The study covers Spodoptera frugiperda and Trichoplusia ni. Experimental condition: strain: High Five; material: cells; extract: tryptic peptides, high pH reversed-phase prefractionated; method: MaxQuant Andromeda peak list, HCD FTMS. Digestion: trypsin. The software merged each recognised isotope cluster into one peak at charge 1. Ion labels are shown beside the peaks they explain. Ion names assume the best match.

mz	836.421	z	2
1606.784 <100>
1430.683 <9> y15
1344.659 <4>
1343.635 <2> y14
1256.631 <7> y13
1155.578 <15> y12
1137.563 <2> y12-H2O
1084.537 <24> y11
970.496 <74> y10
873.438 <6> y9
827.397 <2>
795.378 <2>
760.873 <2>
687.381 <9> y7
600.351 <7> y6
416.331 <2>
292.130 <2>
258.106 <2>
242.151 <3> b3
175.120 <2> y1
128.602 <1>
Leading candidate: AAVSSTANPGESPGGTLR
Confidence: 0.99
Lower-ranked matches: -
Calculated mass: 1670.8224 Da
Organism: Trichoplusia ni